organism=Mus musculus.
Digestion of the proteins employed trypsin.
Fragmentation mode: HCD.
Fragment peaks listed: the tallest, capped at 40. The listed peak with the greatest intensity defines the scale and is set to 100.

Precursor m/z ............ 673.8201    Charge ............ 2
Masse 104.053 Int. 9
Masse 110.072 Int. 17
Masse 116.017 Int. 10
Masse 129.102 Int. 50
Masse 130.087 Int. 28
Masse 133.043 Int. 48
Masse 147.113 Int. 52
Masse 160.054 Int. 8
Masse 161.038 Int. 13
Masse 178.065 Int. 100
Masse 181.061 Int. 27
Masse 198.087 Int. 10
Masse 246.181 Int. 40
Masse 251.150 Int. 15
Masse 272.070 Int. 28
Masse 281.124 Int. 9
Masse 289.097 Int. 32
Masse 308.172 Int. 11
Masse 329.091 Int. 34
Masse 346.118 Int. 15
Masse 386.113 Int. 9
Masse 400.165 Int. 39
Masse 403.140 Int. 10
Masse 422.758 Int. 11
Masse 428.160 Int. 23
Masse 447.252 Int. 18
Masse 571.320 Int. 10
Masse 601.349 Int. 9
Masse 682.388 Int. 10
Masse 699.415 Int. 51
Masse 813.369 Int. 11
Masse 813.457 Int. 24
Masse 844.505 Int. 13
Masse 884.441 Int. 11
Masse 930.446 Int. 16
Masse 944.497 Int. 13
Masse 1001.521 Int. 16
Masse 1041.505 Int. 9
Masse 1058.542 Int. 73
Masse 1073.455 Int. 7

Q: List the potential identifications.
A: {"C[+57.0215]QGGMNPAREVK": 0.99}

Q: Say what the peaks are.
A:
  104.053 M immonium
  129.102 y1-H2O+
  130.087 y1-NH3+
  133.043 a1+
  147.113 y1+
  246.181 y2+
  272.070 b2-NH3+
  289.097 b2+
  329.091 b3-NH3+
  346.118 b3+
  386.113 b4-NH3+
  400.165 int(GMNP)
  403.140 b4+
  682.388 y6-NH3+
  699.415 y6+
  813.457 y7+
  944.497 y8+
  1001.521 y9+
  1041.505 y10-NH3+
  1058.542 y10+

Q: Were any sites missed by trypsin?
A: Count: 1. Location: after R9.

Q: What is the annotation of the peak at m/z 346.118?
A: The peak at m/z 346.118 is b3+: the first 3 residues (CQG), charge 1+.